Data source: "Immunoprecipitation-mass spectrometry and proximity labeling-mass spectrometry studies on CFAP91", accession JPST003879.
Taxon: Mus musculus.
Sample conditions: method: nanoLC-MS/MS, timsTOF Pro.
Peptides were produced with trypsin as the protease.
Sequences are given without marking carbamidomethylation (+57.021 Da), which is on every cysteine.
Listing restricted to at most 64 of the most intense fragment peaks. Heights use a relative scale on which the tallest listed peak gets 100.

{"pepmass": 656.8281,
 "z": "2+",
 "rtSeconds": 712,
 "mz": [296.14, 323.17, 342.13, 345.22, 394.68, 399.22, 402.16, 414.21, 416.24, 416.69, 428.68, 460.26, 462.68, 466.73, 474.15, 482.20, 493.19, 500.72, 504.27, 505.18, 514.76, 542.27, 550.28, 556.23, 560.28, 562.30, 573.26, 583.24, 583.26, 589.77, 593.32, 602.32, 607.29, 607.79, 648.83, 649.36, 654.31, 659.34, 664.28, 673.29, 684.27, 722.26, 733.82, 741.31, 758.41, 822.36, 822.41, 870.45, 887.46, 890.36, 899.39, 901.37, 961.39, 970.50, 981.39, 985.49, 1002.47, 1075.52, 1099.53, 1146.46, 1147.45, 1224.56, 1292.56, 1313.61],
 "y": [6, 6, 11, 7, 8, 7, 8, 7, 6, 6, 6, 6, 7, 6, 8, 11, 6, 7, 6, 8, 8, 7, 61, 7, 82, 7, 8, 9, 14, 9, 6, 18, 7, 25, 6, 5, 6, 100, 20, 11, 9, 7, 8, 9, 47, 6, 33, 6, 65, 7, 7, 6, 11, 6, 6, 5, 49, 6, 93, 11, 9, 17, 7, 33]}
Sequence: VNPDEVGGEALGR, firm, 99%
Molecular formula: C54H89N17O21; Matched intensity: 46%; Neutral mass: 1311.642 Da; Order not shown by the fragments: G8-A10, L11-R13
Matched peaks: 659.34: y_7; 1099.53: y_11; 887.46: y_9; 550.28: y_11²⁺; 1002.47: y_10; 758.41: y_8; 602.32: y_6; 342.13: internal PDE; 607.29: y_12²⁺; 345.22: y_3; 654.31: b_6